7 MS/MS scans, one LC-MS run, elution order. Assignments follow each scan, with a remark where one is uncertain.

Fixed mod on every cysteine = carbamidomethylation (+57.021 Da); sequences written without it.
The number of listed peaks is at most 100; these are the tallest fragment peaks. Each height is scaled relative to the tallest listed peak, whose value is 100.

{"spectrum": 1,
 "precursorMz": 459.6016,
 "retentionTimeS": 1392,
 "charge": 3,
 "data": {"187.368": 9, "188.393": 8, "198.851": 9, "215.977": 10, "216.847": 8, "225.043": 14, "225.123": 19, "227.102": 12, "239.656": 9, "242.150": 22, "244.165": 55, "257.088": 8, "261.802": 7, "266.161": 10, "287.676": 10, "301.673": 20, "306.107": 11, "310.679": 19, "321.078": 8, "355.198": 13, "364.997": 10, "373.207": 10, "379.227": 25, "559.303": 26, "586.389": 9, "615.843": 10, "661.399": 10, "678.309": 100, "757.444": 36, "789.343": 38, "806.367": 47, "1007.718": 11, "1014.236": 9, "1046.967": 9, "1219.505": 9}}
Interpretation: HKKPEPELTGLK (probable)
PTMs: none; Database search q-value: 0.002; Protein: ATP-dependent 6-phosphofructokinase (CTHT_0014530, G0S1R4)
Fragment annotation:
  266.161 b2
  301.673 b5-H2O^2
  310.679 b5^2
  355.198 KPE internal
  379.227 y7^2
  559.303 b10^2
  615.843 b11^2
  757.444 y7

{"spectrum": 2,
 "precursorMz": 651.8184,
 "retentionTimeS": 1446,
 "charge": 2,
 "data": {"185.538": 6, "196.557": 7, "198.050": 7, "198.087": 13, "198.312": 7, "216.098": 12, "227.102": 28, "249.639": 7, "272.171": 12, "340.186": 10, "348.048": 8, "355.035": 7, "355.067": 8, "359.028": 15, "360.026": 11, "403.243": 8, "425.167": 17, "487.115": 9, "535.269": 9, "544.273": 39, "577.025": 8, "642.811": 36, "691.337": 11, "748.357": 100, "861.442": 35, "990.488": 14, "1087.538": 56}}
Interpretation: QSPELGGSSSTPR (secure)
PTMs: none; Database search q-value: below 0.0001; Protein: Oxidation resistance protein 1 (CTHT_0048460, G0SB07)
Fragment annotation:
  198.087 b2-H2O
  216.098 b2
  227.102 PE internal
  272.171 y2
  340.186 PEL internal
  425.167 b4-NH3
  535.269 y11-H2O^2
  544.273 y11^2
  642.811 prec-H2O^2
  691.337 y7
  748.357 y8
  861.442 y9
  990.488 y10
  1087.538 y11

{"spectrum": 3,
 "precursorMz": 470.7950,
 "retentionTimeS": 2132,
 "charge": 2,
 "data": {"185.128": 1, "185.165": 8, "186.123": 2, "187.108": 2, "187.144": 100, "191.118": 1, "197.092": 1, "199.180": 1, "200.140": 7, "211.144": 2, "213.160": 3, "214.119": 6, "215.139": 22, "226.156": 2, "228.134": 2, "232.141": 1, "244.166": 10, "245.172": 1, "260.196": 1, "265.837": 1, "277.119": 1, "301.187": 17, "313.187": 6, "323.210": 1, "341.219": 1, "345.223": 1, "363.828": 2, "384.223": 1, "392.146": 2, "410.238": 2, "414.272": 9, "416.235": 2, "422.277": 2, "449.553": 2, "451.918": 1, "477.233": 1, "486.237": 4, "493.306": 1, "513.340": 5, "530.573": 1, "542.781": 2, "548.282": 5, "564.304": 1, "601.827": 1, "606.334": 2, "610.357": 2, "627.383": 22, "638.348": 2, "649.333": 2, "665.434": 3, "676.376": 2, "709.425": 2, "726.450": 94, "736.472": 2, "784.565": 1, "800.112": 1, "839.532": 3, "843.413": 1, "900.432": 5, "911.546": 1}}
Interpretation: TIVNVLGPK (secure)
PTMs: none; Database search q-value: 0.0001; Protein: Dynein heavy chain, cytoplasmic (CTHT_0038920, G0S3U5)
Fragment annotation:
  186.123 VN-CO internal
  187.144 a2
  214.119 VN internal
  215.139 b2
  226.156 y2-H2O
  244.166 y2
  301.187 y3
  313.187 VNV internal
  384.223 NVLG internal
  410.238 b4-H2O
  414.272 y4
  513.340 y5
  610.357 y6-NH3
  627.383 y6
  709.425 y7-NH3
  726.450 y7
  839.532 y8
Probably co-isolated: LVNLAGGHTPFER, charge 3, m/z 470.92; its peaks: b2 213.160, y4 548.282, y5 649.333, y7 843.413, y8 900.432

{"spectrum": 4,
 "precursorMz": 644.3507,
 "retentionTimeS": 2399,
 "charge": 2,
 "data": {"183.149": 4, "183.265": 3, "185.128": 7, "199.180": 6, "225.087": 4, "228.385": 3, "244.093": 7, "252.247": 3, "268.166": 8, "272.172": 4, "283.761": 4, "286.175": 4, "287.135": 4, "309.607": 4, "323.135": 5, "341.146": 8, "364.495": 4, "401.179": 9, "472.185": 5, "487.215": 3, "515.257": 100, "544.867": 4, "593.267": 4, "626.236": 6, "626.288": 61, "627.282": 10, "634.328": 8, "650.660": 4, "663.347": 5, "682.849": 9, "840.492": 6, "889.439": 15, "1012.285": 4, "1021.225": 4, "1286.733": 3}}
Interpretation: ALTLPEPYEVR (probable)
PTMs: none; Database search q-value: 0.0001; Protein: GDP-Man:Man(3)GlcNAc(2)-PP-Dol alpha-1,2-mannosyltransferase (CTHT_0015870, G0S238)
Fragment annotation:
  185.128 b2
  268.166 b3-H2O
  286.175 b3
  663.347 y5
  889.439 y7

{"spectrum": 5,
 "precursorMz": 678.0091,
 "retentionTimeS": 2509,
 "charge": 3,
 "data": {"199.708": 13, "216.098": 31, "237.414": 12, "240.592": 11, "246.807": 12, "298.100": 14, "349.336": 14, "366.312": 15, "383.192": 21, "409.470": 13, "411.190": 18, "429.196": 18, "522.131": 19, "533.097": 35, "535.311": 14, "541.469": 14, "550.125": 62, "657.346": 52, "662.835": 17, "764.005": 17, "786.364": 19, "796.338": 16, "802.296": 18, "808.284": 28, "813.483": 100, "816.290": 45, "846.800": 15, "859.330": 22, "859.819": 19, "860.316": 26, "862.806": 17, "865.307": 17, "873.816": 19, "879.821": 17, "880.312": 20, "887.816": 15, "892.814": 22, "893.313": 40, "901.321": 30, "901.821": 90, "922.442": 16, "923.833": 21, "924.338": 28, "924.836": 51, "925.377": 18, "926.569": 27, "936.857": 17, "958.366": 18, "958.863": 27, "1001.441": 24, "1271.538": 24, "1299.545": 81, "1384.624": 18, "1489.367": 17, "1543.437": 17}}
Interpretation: TVKTDYPLIDNDPHFTR (uncertain)
Fragment annotation:
  657.346 y5
  662.835 y11^2
  1001.441 y8

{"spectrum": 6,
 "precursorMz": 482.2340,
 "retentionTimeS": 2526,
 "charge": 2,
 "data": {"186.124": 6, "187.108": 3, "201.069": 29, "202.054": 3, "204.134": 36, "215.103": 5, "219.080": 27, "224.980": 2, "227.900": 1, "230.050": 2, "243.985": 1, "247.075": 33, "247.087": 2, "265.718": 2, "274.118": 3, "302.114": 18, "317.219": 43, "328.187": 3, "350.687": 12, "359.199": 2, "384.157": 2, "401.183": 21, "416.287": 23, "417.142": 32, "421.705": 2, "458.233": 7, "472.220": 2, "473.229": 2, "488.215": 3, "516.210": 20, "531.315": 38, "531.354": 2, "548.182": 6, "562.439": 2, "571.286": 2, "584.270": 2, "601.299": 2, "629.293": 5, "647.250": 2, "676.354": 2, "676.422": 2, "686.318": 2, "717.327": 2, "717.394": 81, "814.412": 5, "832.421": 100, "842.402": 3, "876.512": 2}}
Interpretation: MDWDVLGK (secure)
PTMs: none; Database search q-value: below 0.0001; Protein: NADH dehydrogenase [ubiquinone] iron-sulfur protein 4, mitochondrial (CTHT_0039340, G0S3Y7)
Fragment annotation:
  186.124 y2-H2O
  187.108 y2-NH3
  204.134 y2
  215.103 DV internal
  219.080 a2
  247.075 b2
  274.118 DW-CO internal
  302.114 DW internal
  317.219 y3
  328.187 DVL internal
  350.687 y6-NH3^2
  359.199 y6^2
  401.183 WDV internal
  416.287 y4
  417.142 DWD internal
  473.229 prec-H2O^2
  516.210 DWDV internal
  531.315 y5
  548.182 b4
  647.250 b5
  717.394 y6
  814.412 y7-H2O
  832.421 y7

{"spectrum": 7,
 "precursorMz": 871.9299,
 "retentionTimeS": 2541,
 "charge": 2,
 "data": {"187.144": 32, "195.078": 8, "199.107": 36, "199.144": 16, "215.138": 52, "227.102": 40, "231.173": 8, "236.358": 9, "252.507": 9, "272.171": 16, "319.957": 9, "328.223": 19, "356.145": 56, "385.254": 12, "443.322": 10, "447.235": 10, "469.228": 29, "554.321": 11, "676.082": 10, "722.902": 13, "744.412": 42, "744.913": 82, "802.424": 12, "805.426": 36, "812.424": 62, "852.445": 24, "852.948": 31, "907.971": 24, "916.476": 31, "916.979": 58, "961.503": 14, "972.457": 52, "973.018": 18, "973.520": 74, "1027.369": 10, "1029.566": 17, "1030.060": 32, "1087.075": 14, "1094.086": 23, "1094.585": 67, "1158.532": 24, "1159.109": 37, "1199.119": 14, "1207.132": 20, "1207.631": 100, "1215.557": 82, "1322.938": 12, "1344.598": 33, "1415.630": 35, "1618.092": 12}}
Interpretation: TLIAEGWCPTNDLPR (secure)
PTMs: only the fixed ones; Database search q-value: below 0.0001; Protein: V-type proton ATPase subunit a (CTHT_0006730, G0RYH7)
Fragment annotation:
  187.144 a2
  215.138 b2
  272.171 y2
  328.223 b3
  385.254 y3
  812.424 y7
  972.457 y8
  1158.532 y9
  1215.557 y10
  1344.598 y11
  1415.630 y12

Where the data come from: This one is from Thermochaetoides thermophila. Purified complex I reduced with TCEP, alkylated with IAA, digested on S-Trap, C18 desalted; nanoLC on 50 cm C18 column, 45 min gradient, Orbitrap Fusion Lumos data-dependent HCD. The enzyme used for digestion was trypsin. The instrument in this experiment was Orbitrap Fusion Lumos; ions were fragmented by HCD.